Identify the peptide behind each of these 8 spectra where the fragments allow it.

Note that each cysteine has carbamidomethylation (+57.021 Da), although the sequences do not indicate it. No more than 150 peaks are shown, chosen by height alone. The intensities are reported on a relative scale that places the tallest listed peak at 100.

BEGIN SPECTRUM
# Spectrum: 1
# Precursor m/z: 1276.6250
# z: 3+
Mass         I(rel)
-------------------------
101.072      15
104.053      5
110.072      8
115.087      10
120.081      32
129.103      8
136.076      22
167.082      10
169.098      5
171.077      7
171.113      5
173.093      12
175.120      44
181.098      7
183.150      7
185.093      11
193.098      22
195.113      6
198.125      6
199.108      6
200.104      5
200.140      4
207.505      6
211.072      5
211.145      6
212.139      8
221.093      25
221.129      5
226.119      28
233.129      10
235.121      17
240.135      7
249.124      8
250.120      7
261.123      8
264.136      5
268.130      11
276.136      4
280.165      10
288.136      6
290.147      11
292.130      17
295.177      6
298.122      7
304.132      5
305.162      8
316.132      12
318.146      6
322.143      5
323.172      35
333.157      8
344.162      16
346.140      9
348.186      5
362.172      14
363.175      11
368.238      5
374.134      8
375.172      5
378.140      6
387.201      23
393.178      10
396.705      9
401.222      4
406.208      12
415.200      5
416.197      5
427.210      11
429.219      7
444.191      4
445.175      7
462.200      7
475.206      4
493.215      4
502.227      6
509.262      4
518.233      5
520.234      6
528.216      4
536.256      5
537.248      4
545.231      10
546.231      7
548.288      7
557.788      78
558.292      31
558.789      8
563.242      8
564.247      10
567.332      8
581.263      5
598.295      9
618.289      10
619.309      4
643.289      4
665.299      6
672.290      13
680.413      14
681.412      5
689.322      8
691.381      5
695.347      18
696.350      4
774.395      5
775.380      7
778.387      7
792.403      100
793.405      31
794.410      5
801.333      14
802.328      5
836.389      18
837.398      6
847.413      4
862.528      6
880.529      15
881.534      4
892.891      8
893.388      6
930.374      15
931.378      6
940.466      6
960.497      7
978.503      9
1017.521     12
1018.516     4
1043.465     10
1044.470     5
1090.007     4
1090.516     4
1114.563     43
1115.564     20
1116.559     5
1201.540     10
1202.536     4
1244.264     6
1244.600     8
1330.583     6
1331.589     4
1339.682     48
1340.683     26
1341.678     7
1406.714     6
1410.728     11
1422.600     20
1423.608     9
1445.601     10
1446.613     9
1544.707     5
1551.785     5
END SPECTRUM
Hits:
1. KAS[+79.9663]VAQISLPSMLPTSFSPYTMAPQPPQPPPNPDR, 90%
Chemical formula: C168H264N43O53PS2 | Stretches of unproven order: K1-A2, S3-A5, S8-L9, P10-L13, P14-M22, P24-Q25, P27-Q28, P31-N32
Peak assignments: 175.12 y1 +R | 290.15 y2 +D | 387.20 y3 +P | 598.30 y5 +PN | 695.35 y6 +P | 792.40 y7 +P | 396.71 y7 2+ | 1017.52 y9 +PQ | 509.26 y9 2+ | 1114.56 y10 +P | 557.79 y10 2+ | 1339.68 y12 +PQ | 1410.73 y13 +A | 200.14 b2 +KA | 537.25 b5 +S[+79.9663]VA | 665.30 b6 +Q | 333.16 b6 2+ | 778.39 b7 +I | 978.50 b9 +SL | 1406.71 b13 | 581.26 y5-NH3 | 774.40 y7-H2O | 775.38 y7-NH3 | 567.33 b6-H3PO4 | 680.41 b7-H3PO4 | 847.41 b8-H2O | 880.53 b9-H3PO4 | 960.50 b9-H2O | 167.08 internal PS-H2O | 169.10 internal AP | 171.11 internal VA | 181.10 internal PT-H2O | 183.15 internal LP-CO | 185.09 internal PS | 195.11 internal PP | 198.13 internal PQ-CO | 199.11 internal PT | 200.10 internal AQ | 211.15 internal LP | 226.12 internal PQ | 233.13 internal PY-CO | 261.12 internal PY | 298.12 internal PSM-H2O | 304.13 internal TMA | 316.13 internal PSM | 322.14 internal SFS | 323.17 internal PQP | 344.16 internal PYT-H2O | 362.17 internal PYT | 406.21 internal PPPN | 429.22 internal LPSM | 493.22 internal PYTM | 548.29 internal PQPPQ | 564.25 internal PYTMA | 618.29 internal PPPNPD | 101.07 immonium Q | 104.05 immonium M | 120.08 immonium F | 136.08 immonium Y | 558.29 y10 2+ isotope | 558.79 y10 2+ 2nd isotope | 681.41 b7-H3PO4 isotope | 696.35 y6 isotope | 793.41 y7 isotope | 794.41 y7 2nd isotope | 881.53 b9-H3PO4 isotope | 1018.52 y9 isotope | 1115.56 y10 isotope | 1116.56 y10 2nd isotope | 1340.68 y12 isotope | 1341.68 y12 2nd isotope

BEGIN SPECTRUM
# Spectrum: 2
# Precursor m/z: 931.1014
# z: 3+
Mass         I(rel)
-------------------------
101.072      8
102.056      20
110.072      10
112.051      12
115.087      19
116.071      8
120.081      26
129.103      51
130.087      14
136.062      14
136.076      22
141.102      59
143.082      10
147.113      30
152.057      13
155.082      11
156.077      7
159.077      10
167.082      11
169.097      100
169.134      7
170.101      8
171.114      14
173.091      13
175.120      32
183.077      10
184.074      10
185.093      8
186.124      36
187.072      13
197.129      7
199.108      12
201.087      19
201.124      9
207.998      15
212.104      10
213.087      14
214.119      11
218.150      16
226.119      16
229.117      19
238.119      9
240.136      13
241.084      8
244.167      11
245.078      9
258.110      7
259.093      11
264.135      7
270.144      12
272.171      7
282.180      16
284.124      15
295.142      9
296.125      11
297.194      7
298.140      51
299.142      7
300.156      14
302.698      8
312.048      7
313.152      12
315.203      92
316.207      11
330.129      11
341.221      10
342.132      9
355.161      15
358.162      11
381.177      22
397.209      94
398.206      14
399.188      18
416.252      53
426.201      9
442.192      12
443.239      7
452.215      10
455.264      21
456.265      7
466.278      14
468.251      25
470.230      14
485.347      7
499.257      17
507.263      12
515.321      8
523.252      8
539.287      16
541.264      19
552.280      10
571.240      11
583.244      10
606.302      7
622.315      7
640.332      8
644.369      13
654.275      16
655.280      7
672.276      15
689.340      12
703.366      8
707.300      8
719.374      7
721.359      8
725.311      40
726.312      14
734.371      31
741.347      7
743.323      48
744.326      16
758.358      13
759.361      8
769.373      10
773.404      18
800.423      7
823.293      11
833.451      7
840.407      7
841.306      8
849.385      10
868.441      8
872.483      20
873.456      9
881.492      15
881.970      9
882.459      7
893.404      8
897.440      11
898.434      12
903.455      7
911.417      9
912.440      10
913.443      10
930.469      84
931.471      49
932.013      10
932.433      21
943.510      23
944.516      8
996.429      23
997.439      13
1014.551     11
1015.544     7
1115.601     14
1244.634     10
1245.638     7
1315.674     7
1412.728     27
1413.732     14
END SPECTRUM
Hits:
1. AASTEET[+79.9663]APALDAAPAETAAVEEVTPAK, 45%
2. AAS[+79.9663]TEETAPALDAAPAETAAVEEVTPAK, 35%
3. AAST[+79.9663]EETAPALDAAPAETAAVEEVTPAK, 15%
Peak assignments (first sequence): 147.11 y1 +K | 218.15 y2 +A | 315.20 y3 +P | 416.25 y4 +T | 515.32 y5 +V | 644.37 y6 +E | 773.40 y7 +E | 872.48 y8 +V | 943.51 y9 +A | 1014.55 y10 +A | 1115.60 y11 +T | 1244.63 y12 +E | 1315.67 y13 +A | 1412.73 y14 +P | 143.08 b2 +AA | 841.31 b8 | 129.10 y1-H2O | 130.09 y1-NH3 | 201.12 y2-NH3 | 297.19 y3-H2O | 499.26 y10-NH3 2+ | 212.10 b3-H2O | 313.15 b4-H2O | 442.19 b5-H2O | 571.24 b6-H2O | 672.28 b7-H3PO4 | 743.32 b8-H3PO4 | 823.29 b8-H2O | 911.42 b10-H3PO4 | 115.09 a2 | 898.43 p-H3PO4 3+ | 240.14 internal APA | 258.11 internal DAA | 270.14 internal TPA | 282.18 internal PAL | 298.14 internal PAE | 300.16 internal ALD | 355.16 internal DAAP | 358.16 internal VEE | 397.21 internal PALD | 399.19 internal PAET | 539.29 internal PALDAA | 541.26 internal PAETAA | 102.06 immonium E | 299.14 internal PAE isotope | 316.21 y3 isotope | 744.33 b8-H3PO4 isotope | 944.52 y9 isotope | 1245.64 y12 isotope | 1413.73 y14 isotope

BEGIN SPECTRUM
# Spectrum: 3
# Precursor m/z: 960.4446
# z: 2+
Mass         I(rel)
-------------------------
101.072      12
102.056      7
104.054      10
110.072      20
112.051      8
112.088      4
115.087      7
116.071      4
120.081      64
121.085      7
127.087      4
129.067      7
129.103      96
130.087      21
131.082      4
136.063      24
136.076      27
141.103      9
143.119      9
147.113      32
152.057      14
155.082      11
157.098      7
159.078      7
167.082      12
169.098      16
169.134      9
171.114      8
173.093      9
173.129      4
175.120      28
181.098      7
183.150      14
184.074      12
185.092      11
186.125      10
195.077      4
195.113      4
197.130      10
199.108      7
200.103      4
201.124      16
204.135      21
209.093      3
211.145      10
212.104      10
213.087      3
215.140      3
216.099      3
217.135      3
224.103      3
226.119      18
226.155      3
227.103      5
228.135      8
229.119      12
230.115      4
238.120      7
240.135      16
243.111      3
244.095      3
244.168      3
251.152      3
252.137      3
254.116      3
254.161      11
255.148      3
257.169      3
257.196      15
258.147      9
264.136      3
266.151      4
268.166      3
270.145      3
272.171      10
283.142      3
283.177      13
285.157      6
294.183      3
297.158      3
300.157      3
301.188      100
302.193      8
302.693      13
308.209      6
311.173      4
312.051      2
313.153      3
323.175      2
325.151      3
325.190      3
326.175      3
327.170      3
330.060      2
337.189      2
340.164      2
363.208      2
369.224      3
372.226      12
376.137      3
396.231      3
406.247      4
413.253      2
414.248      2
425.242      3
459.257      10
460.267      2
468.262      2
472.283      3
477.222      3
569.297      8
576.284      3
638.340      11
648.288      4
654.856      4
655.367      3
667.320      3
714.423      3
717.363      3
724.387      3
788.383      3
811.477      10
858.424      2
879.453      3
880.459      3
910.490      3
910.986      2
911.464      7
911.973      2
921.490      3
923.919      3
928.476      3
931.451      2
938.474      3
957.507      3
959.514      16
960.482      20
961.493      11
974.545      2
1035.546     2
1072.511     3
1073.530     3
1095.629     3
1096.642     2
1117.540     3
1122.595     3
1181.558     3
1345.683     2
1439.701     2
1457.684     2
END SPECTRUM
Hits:
1. KKSS[+79.9663]PMM[+15.9949]PTFMVSAPGK, 30%
2. KKS[+79.9663]SPMM[+15.9949]PTFMVSAPGK, 20%
3. KKSSPMM[+15.9949]PT[+79.9663]FMVSAPGK, 15%
4. KKS[+79.9663]SPM[+15.9949]MPTFMVSAPGK, 15%
5. another sequence or form, 20%
Peak assignments (first sequence): 147.11 y1 +K | 204.14 y2 +G | 301.19 y3 +P | 372.23 y4 +A | 459.26 y5 +S | 257.20 b2 +KK | 129.10 y1-H2O | 130.09 y1-NH3 | 186.13 y2-H2O | 283.18 y3-H2O | 413.25 b4-H3PO4 | 788.38 b7-H3PO4 | 911.46 p-H3PO4 2+ | 226.12 internal APG | 240.14 internal VSA-H2O | 258.15 internal VSA | 313.15 internal SAPG | 376.14 internal PMM[+15.9949] | 576.28 internal PTFMV | 104.05 immonium M | 120.08 immonium F | 121.09 immonium F isotope | 302.19 y3 isotope | 911.97 p-H3PO4 2+ isotope

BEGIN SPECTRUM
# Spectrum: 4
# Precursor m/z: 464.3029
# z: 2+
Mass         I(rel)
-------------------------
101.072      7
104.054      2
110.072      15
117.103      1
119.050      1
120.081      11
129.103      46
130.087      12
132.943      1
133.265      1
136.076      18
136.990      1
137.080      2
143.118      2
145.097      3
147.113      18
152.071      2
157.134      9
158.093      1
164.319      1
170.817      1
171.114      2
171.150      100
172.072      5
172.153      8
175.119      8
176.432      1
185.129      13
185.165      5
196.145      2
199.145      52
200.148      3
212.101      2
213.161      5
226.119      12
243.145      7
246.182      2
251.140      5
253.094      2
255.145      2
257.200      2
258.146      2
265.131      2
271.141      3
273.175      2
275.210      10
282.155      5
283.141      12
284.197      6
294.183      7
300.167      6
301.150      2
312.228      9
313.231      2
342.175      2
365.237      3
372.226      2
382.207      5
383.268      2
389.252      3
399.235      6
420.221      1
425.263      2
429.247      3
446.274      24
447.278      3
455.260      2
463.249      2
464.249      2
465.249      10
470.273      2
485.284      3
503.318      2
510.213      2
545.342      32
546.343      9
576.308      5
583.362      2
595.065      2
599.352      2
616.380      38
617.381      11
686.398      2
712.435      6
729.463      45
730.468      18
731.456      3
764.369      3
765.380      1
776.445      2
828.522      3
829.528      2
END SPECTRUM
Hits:
1. VVLAVGNKK, 99%
Chemical formula: C42H78N12O11 | Stretches of unproven order: none
Peak assignments: 147.11 y1 +K | 275.21 y2 +K | 389.25 y3 +N | 446.27 y4 +G | 545.34 y5 +V | 273.18 y5 2+ | 616.38 y6 +A | 729.46 y7 +L | 365.24 y7 2+ | 828.52 y8 +V | 199.15 b2 +VV | 312.23 b3 +L | 383.27 b4 +A | 129.10 y1-H2O | 130.09 y1-NH3 | 257.20 y2-H2O | 372.23 y3-NH3 | 429.25 y4-NH3 | 599.35 y6-NH3 | 712.44 y7-NH3 | 171.15 a2 | 143.12 internal AV-CO | 157.13 internal LA-CO | 171.11 internal AV | 172.07 internal GN | 185.13 internal LA | 185.17 internal VL-CO | 213.16 internal VL | 243.15 internal NK | 271.14 internal VGN | 284.20 internal VLA | 300.17 internal GNK | 399.24 internal VGNK | 172.15 a2 isotope | 200.15 b2 isotope | 313.23 b3 isotope | 447.28 y4 isotope | 546.34 y5 isotope | 617.38 y6 isotope | 730.47 y7 isotope | 829.53 y8 isotope

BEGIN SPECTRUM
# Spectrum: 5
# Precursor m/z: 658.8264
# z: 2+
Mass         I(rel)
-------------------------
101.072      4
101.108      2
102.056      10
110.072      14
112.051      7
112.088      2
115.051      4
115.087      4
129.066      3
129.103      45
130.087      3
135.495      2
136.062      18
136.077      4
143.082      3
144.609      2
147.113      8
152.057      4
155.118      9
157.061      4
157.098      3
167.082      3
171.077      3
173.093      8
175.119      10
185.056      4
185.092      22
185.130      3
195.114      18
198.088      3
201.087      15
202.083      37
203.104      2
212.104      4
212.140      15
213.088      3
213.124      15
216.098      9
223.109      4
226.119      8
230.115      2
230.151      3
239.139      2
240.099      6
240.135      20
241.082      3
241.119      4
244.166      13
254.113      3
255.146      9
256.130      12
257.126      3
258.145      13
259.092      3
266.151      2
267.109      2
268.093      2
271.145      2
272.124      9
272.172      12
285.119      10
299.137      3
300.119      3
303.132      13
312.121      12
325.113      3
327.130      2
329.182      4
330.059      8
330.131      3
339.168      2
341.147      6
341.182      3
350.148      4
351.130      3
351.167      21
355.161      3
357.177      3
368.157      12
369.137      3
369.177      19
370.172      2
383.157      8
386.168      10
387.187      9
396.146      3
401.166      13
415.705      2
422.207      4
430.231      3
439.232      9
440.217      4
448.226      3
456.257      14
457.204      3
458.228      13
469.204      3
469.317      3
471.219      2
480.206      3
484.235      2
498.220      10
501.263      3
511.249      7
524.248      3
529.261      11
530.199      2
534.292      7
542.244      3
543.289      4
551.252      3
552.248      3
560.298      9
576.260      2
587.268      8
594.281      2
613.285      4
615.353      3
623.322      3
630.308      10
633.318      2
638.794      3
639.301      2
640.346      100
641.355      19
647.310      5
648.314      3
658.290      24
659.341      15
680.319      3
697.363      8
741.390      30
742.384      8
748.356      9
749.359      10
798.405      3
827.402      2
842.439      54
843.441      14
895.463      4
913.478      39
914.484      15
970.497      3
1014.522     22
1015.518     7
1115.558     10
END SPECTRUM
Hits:
1. SNTTATTPSPSPR, 99%
Chemical formula: C53H89N17O22 | Stretches of unproven order: S1-N2, P10-S11
Peak assignments: 175.12 y1 +R | 272.17 y2 +P | 456.26 y4 +PS | 543.29 y5 +S | 640.35 y6 +P | 741.39 y7 +T | 842.44 y8 +T | 913.48 y9 +A | 1014.52 y10 +T | 202.08 b2 +SN | 303.13 b3 +T | 576.26 b6 +TAT | 255.15 y2-NH3 | 439.23 y4-NH3 | 895.46 y9-H2O | 185.06 b2-NH3 | 285.12 b3-H2O | 386.17 b4-H2O | 457.20 b5-H2O | 254.11 internal SPS-H2O | 272.12 internal SPS | 369.18 internal PSPS | 387.19 internal TTPS | 112.09 immonium R-NH3 | 641.36 y6 isotope | 843.44 y8 isotope | 914.48 y9 isotope | 1015.52 y10 isotope

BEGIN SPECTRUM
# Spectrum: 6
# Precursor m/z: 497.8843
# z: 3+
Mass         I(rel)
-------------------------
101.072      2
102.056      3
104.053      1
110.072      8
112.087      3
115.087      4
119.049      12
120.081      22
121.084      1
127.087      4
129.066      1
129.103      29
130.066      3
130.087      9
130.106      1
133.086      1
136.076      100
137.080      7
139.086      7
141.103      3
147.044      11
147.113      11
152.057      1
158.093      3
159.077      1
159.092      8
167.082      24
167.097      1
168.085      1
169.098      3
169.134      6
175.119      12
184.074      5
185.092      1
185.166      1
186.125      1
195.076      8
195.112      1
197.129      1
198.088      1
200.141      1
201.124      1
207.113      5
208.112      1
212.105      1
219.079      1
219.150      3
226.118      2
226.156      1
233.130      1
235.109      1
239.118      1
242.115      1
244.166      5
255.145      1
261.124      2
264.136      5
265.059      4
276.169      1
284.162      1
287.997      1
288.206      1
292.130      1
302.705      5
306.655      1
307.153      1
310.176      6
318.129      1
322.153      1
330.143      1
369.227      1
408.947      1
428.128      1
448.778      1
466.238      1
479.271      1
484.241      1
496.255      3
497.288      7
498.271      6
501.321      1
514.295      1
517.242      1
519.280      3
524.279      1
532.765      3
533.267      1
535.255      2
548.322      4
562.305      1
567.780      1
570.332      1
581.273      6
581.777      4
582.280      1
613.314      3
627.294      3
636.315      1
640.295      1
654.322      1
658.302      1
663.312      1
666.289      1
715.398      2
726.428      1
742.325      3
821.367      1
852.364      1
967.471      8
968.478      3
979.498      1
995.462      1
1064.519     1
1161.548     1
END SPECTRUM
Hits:
1. YPS[+79.9663]PPKDMWYK, 99%
Chemical formula: C68H95N14O20PS | Stretches of unproven order: Y1-P2, P5-K6
Peak assignments: 147.11 y1 +K | 310.18 y2 +Y | 496.26 y3 +W | 627.29 y4 +M | 742.33 y5 +D | 967.47 y7 +PK | 484.24 y7 2+ | 1064.52 y8 +P | 532.77 y8 2+ | 261.12 b2 +YP | 129.10 y1-H2O | 130.09 y1-NH3 | 330.14 b3-H3PO4 | 233.13 a2 | 658.30 internal PKDMW | 821.37 internal PKDMWY | 104.05 immonium M | 136.08 immonium Y | 159.09 immonium W | 130.11 y1-H2O isotope | 137.08 immonium Y isotope | 533.27 y8 2+ isotope | 968.48 y7 isotope

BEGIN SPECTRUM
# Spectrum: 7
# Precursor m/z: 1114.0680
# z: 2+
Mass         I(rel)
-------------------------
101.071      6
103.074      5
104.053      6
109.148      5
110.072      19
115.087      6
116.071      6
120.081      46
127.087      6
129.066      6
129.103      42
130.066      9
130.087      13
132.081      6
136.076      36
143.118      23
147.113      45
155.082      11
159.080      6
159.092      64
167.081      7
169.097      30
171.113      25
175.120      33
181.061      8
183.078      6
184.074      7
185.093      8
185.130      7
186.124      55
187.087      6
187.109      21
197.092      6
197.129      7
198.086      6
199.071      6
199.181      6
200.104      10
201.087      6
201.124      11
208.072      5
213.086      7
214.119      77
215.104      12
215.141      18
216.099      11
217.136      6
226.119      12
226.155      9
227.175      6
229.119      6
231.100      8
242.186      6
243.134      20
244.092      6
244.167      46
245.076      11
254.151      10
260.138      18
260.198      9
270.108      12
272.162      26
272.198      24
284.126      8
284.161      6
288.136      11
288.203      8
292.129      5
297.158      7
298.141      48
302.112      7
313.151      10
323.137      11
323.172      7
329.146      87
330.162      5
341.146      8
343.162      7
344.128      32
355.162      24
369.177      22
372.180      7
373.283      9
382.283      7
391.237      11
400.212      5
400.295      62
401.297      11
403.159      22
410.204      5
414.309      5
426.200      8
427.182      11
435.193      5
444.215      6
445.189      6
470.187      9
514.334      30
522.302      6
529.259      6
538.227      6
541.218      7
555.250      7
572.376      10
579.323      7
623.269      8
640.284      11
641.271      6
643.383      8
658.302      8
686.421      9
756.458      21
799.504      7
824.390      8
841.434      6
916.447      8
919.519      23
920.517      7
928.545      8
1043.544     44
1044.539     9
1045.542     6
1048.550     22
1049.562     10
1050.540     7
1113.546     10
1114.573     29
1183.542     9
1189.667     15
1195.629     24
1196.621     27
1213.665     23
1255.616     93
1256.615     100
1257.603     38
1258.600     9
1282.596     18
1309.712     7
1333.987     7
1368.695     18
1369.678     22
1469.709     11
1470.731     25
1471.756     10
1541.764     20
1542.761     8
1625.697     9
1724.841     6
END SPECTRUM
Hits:
1. NVDVTEVEQGLDELNAQIIK, 90%
Chemical formula: C95H159N25O36 | Stretches of unproven order: N1-V2, V4-T5, V7-Q9, G10-D12, A16-Q17
Peak assignments: 147.11 y1 +K | 260.20 y2 +I | 373.28 y3 +I | 572.38 y5 +AQ | 686.42 y6 +N | 799.50 y7 +L | 928.55 y8 +E | 1213.67 y11 +GLD | 214.12 b2 +NV | 329.15 b3 +D | 529.26 b5 +VT | 658.30 b6 +E | 129.10 y1-H2O | 130.09 y1-NH3 | 242.19 y2-H2O | 841.43 y15-NH3 2+ | 1048.55 y19-NH3 2+ | 197.09 b2-NH3 | 410.20 b4-H2O | 640.28 b6-H2O | 641.27 b6-NH3 | 1282.60 b12-NH3 | 186.12 a2 | 101.07 immonium Q

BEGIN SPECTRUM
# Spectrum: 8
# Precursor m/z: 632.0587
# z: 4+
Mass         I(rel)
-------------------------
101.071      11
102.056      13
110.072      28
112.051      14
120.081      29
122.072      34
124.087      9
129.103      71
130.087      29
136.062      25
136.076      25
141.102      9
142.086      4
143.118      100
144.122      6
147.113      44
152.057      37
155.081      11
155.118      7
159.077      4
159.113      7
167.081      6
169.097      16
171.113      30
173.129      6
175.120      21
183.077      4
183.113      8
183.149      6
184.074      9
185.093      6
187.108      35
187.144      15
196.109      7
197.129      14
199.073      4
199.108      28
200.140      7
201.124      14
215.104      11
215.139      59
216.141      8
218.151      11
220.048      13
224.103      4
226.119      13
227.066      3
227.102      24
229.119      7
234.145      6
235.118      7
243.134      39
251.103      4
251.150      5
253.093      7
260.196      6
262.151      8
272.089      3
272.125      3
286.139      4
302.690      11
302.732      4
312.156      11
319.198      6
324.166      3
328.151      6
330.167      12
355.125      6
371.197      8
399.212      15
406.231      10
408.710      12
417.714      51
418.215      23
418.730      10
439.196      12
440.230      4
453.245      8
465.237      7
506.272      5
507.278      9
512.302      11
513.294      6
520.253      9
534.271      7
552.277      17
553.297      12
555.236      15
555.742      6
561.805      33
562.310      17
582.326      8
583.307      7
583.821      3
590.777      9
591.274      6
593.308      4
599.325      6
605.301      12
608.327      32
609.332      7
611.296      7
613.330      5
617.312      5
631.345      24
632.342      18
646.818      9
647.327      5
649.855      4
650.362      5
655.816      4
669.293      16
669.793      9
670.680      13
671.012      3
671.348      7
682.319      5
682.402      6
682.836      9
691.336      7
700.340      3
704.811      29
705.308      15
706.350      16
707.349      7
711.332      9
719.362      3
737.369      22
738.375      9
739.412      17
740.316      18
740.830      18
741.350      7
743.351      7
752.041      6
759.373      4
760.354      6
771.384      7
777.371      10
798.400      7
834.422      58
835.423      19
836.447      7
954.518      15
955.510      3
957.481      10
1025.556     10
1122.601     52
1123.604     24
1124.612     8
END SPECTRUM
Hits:
1. LTDYKSS[+79.9663]PHVEAAVIPETTSTAK, 75%
2. LTDYKS[+79.9663]SPHVEAAVIPETTSTAK, 25%
Peak assignments (first sequence): 147.11 y1 +K | 218.15 y2 +A | 319.20 y3 +T | 406.23 y4 +S | 507.28 y5 +T | 608.33 y6 +T | 737.37 y7 +E | 834.42 y8 +P | 417.71 y8 2+ | 215.14 b2 +LT | 330.17 b3 +D | 555.24 b9 2+ | 669.29 b11 2+ +VE | 704.81 b12 2+ +A | 129.10 y1-H2O | 130.09 y1-NH3 | 200.14 y2-H2O | 201.12 y2-NH3 | 719.36 y7-H2O | 408.71 y8-H2O 2+ | 197.13 b2-H2O | 312.16 b3-H2O | 691.34 b6-NH3 | 187.14 a2 | 272.13 internal EAA | 328.15 internal PET | 534.27 internal PHVEA | 605.30 internal PHVEAA | 102.06 immonium E | 110.07 immonium H | 136.08 immonium Y | 216.14 b2 isotope | 418.22 y8 2+ isotope | 555.74 b9 2+ isotope | 609.33 y6 isotope | 669.79 b11 2+ isotope | 705.31 b12 2+ isotope | 738.38 y7 isotope | 835.42 y8 isotope

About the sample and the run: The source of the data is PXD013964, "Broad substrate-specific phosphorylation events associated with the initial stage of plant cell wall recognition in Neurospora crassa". In terms of species, the sample is from Neurospora crassa. Protein digestion was performed with trypsin. MS instrument: Q Exactive.